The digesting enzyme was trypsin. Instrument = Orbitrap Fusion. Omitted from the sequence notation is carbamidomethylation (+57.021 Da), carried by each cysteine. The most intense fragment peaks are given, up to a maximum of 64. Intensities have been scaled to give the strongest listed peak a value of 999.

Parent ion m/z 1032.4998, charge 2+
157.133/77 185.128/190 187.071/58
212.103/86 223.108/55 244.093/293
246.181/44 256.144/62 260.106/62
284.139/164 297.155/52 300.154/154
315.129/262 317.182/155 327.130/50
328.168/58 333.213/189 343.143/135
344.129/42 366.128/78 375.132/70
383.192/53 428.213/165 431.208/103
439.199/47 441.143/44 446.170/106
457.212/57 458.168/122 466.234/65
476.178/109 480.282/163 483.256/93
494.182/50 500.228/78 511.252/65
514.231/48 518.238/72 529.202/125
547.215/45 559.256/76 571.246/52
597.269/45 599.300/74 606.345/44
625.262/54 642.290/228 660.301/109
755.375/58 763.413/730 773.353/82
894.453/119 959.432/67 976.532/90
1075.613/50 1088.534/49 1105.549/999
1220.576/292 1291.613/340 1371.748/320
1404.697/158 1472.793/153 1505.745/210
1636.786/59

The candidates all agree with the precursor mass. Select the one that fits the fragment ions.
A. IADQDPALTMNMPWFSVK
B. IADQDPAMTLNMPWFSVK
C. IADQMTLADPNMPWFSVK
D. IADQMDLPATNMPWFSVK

C

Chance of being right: 99%
Peaks accounted for: 157.133 (a2), 185.128 (b2), 187.071 (internal AD), 212.103 (internal PN), 244.093 (internal DQ), 246.181 (y2), 256.144 (internal PW-28), 260.106 (internal QM), 284.139 (internal PW), 300.154 (b3), 315.129 (internal ADQ), 327.130 (internal DPN), 333.213 (y3), 343.143 (internal PNM), 375.132 (internal DQM), 428.213 (b4), 431.208 (internal PWF), 446.170 (internal ADQM), 458.168 (internal DPNM), 476.178 (internal DQMT), 480.282 (y4), 518.238 (internal PWFS), 559.256 (b5), 642.290 (b6-18), 660.301 (b6), 755.375 (b7-18), 763.413 (y6), 894.453 (y7), 1105.549 (y9), 1220.576 (y10), 1291.613 (y11), 1404.697 (y12), 1505.745 (y13), 1636.786 (y14)
Another precursor seems to contribute: SYDAGVTPAQVAADISTSLAK, charge 2, m/z 1033.03; its peaks: 366.128 (b3), 606.345 (y6), 976.532 (y10), 1371.748 (y14), 1472.793 (y15)